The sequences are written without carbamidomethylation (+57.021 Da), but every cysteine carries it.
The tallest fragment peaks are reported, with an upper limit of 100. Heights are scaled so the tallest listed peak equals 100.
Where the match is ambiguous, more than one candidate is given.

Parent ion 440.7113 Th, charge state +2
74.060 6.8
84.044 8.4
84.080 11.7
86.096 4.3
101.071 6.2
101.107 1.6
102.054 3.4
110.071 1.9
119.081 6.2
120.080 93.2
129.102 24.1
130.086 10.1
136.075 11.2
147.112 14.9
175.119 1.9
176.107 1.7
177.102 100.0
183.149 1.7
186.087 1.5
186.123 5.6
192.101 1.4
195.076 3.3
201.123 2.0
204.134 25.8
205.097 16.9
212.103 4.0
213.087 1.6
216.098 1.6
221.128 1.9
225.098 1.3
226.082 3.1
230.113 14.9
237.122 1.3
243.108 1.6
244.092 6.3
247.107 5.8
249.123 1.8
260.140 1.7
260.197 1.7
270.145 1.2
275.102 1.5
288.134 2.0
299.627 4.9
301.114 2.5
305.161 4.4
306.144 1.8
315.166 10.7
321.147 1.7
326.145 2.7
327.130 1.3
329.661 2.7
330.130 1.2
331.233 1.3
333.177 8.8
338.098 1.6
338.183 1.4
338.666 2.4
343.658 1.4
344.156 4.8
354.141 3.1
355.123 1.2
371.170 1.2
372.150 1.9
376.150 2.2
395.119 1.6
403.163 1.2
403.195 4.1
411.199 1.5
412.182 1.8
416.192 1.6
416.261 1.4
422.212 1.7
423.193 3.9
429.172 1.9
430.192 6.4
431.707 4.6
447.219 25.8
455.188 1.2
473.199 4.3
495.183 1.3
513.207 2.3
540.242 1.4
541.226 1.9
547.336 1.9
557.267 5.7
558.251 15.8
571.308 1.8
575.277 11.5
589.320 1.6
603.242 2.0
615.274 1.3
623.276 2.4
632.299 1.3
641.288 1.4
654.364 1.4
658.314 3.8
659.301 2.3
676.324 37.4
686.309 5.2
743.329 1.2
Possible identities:
* GFTQNEGK	confident, 99%
Monoisotopic mass: 879.4086 Da
Explained intensity: 82%
Bond coverage: 6 of 7
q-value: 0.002
Measured neutral mass: 879.408 Da
Termini: one end was not made by the enzyme
Order not shown by the fragments: G1-F2
Peak labels: 177.102 -> a2 | 120.080 -> imm. F | 676.324 -> y6 | 204.134 -> y2 | 447.219 -> y4 | 129.102 -> y1-H2O | 205.097 -> b2 | 558.251 -> y5-NH3 | 147.112 -> y1 | 230.113 -> TQ internal | 84.080 -> imm. K-NH3 | 575.277 -> y5 | 315.166 -> y3-H2O | 130.086 -> y1-NH3 | 333.177 -> y3 | 84.044 -> imm. E-H2O | 74.060 -> imm. T | 430.192 -> y4-NH3 | 244.092 -> NE internal | 101.071 -> imm. Q | 557.267 -> y5-H2O | 186.123 -> y2-H2O | 344.156 -> TQN internal | 431.707 -> parent-H2O²⁺ | 473.199 -> TQNE internal | 403.195 -> y7-H2O²⁺ | 212.103 -> TQ-H2O internal | 658.314 -> y6-H2O | 102.054 -> imm. E | 226.082 -> NE-H2O internal | 354.141 -> QNE-H2O internal | 326.145 -> TQN-H2O internal | 329.661 -> y6-H2O²⁺ | 301.114 -> NEG internal | 338.666 -> y6²⁺ | 659.301 -> y6-NH3 | 288.134 -> b3-H2O | 221.128 -> FT-CO internal | 429.172 -> QNEG internal | 372.150 -> QNE internal | 249.123 -> FT internal | 306.144 -> b3 | 216.098 -> NE-CO internal | 243.108 -> QN internal | 101.107 -> imm. K | 416.192 -> b4-H2O

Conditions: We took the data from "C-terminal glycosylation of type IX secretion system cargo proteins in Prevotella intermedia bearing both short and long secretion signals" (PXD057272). Sample source (organism): Prevotella intermedia ATCC 25611 = DSM 20706. Proteolysis: trypsin. The peptides were measured on Orbitrap Fusion Lumos.